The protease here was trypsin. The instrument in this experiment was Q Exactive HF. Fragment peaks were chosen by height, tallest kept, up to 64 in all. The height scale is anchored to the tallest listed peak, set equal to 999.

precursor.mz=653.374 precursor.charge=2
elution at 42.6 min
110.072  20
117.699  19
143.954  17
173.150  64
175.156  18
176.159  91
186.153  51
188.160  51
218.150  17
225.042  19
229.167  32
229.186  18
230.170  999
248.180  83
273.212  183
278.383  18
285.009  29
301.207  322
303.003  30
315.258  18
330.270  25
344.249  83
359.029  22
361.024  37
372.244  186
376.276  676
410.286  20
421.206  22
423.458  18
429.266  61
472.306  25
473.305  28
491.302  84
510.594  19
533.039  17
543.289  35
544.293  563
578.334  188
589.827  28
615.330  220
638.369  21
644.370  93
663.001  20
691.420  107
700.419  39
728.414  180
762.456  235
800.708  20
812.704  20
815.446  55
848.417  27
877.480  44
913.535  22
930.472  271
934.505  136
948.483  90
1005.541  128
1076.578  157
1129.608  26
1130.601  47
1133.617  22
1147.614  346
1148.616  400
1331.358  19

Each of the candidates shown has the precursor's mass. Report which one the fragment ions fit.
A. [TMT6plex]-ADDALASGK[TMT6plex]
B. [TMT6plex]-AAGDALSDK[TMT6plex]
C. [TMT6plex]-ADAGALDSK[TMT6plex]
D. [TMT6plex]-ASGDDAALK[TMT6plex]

Final answer: B, [TMT6plex]-AAGDALSDK[TMT6plex].

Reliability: 0.99
Interpreted peaks: 230.17 is whole tag, 273.21 is a1, 301.21 is b1, 344.25 is a2, 372.24 is b2, 376.28 is y1, 429.27 is b3, 491.30 is y2, 544.29 is b4, 578.33 is y3, 615.33 is b5, 644.37 is p-H2O++, 691.42 is y4, 700.42 is a6, 728.41 is b6, 762.46 is y5, 815.45 is b7, 877.48 is y6, 930.47 is b8, 934.51 is y7, 1005.54 is y8